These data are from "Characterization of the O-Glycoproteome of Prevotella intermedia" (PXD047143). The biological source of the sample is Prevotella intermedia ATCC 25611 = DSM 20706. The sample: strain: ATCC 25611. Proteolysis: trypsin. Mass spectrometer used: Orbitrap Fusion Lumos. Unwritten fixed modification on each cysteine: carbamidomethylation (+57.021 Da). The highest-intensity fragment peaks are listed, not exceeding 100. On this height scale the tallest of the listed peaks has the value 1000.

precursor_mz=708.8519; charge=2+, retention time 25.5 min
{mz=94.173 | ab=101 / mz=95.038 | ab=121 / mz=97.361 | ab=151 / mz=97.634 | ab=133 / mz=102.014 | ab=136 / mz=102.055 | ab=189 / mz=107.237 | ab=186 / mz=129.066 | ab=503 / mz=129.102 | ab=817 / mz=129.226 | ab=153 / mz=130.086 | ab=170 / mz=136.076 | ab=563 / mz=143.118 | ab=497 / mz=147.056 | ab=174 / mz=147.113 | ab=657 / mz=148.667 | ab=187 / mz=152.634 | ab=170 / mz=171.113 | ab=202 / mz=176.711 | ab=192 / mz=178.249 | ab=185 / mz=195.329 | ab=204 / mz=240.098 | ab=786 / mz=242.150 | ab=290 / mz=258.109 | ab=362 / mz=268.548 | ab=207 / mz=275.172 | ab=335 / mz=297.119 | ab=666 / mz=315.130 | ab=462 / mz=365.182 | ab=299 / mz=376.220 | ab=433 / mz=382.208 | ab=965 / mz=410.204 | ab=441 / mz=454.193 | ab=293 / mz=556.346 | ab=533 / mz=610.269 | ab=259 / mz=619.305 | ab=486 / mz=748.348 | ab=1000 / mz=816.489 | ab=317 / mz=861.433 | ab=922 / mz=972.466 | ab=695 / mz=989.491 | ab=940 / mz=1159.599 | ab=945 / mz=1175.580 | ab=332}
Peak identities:
ion	m/z
y1+ +K	147.113
y2+ +Q	275.172
y3+ +T	376.220
y5+ +NE	619.305
y6+ +E	748.348
y7+ +L	861.433
y8+ +Q	989.491
y10+ +GI	1159.599
b2+ +EQ	258.109
b3+ +G	315.130
y1-H2O+	129.102
y1-NH3+	130.086
y8-NH3+	972.466
b2-H2O+	240.098
b3-H2O+	297.119
b4-H2O+	410.204
a1+	102.055
int GI-CO	143.118
int GI	171.113
int IQ	242.150
Sequences that fit:
1. EQGIQLENETQK, confident, 99%
Molecular formula: C58H97N17O24
Backbone bonds with an ion: 9 of 11
Observed mass: 1415.689 Da
Cleavage: one end was not made by the enzyme
Order not fixed by the main ion series: E1-Q2, N8-E9